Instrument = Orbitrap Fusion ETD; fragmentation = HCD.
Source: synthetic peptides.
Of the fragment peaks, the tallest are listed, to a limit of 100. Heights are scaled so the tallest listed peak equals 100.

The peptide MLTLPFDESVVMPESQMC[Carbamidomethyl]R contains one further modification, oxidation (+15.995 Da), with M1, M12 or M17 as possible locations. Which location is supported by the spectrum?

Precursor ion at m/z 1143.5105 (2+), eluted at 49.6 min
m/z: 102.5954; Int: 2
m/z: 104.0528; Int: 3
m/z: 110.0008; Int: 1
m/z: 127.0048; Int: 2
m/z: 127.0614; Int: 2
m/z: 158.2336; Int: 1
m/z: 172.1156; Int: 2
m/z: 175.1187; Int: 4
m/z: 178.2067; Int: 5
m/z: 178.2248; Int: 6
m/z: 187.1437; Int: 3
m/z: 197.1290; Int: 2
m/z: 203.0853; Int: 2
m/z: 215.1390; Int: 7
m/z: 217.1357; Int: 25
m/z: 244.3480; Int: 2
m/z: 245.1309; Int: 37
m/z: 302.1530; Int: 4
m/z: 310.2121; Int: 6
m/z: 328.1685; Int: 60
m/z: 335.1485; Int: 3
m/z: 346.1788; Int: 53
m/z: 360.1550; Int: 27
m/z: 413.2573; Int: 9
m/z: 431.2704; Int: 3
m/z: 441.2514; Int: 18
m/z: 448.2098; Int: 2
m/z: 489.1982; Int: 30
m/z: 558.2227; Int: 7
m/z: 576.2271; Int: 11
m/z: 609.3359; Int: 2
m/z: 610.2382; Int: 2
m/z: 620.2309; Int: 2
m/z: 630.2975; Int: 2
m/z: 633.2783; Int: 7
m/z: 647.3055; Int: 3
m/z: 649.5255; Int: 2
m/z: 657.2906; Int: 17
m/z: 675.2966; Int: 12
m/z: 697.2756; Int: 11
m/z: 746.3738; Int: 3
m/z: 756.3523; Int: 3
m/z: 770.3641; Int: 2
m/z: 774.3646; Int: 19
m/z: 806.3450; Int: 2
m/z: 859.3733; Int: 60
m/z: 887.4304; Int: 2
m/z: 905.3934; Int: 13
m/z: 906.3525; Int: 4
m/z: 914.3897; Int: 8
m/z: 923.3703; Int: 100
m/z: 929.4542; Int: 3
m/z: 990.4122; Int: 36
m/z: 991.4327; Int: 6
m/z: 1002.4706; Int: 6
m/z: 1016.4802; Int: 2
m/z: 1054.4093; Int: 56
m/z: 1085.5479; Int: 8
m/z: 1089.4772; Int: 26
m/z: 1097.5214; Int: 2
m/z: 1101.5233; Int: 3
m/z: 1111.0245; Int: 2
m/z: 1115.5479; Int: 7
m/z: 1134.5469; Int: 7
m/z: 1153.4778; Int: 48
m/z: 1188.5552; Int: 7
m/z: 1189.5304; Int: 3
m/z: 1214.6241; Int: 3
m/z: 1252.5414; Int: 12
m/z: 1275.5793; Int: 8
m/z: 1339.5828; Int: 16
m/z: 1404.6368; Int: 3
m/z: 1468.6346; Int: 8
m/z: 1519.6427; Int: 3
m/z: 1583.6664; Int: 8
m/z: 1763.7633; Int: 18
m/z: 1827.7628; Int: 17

y4 at 610.2382, y5 at 697.2756 and y7 at 923.3703 can be explained by M17 but not by M12. Judged by b3 at 346.1788, y7 at 923.3703 and y8 at 1054.4093, the fit is to M17 and not to M1. So it is M17: MLTLPFDESVVMPESQM[Oxidation]C[Carbamidomethyl]R.

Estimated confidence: probable
Assigned peaks: y1 (175.1187), y2 (335.1485), y4 (610.2382), y5 (697.2756), y7 (923.3703), y8 (1054.4093), y9 (1153.4778), y10 (1252.5414), y11 (1339.5828), y12 (1468.6346), y13 (1583.6664), y15 (1827.7628), y15²⁺ (914.3897), b2 (245.1309), b3 (346.1788), y5-CH4SO (633.2783), y7-CH4SO (859.3733), y7-NH3 (906.3525), y8-CH4SO (990.4122), y9-CH4SO (1089.4772), y10-CH4SO (1188.5552), y11-CH4SO (1275.5793), y12-CH4SO (1404.6368), y13-CH4SO (1519.6427), y15-CH4SO (1763.7633), b3-H2O (328.1685), b4-H2O (441.2514), b8-H2O (929.4542), b9-H2O (1016.4802), b10-H2O (1115.5479), b11-H2O (1214.6241), a2 (217.1357), internal LT-CO (187.1437), internal LT-H2O (197.1290), internal LT (215.1390), internal PFD (360.1550), internal PFDE (489.1982), internal PFDES (576.2271), internal PFDESV (675.2966), immonium M (104.0528)